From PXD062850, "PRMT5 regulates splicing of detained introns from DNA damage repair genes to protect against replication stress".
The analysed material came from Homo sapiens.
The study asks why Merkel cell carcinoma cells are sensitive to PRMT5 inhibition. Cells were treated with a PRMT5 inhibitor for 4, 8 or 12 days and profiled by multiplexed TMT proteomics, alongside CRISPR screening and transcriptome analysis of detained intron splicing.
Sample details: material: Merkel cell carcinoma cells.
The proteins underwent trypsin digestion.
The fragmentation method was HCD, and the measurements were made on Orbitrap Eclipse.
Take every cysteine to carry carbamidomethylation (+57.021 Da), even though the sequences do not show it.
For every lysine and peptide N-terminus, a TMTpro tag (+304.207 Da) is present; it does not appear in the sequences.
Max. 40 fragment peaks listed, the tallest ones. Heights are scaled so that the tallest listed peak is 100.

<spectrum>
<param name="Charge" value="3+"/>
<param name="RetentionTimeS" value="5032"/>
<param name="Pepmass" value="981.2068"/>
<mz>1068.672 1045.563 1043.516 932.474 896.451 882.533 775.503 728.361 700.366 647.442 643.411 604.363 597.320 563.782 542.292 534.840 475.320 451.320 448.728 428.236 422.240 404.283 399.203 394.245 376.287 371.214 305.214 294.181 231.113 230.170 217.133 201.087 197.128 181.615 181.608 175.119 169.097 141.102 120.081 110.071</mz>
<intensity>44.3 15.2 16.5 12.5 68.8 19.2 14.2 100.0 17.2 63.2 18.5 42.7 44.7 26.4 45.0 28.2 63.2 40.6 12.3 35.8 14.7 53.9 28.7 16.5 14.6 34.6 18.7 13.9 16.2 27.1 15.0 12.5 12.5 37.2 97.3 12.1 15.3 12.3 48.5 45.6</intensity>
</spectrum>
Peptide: YEMPAFTAELTAPFPPVGAPVK
Assignment confidence: very likely, 90%
PTMs: only the fixed ones
Calculated monoisotopic mass: 2940.5956 Da
Mass error: +1.0 ppm
Intensity explained: 42%
Protein match: Collagen alpha-1(VIII) chain (COL8A1, P27658)
Protein's organism: Homo sapiens
Observed mass: 2940.599 Da
Fragment assignments: 728.361 b3, 896.451 b5, 647.442 y3, 120.081 imm F, 597.320 b2, 1068.672 y8, 451.320 y1, 534.840 y8++, 305.214 tag ion, 700.366 a3, 1043.516 b6, 422.240 internal PPVGA, 775.503 y5, 294.181 internal PPV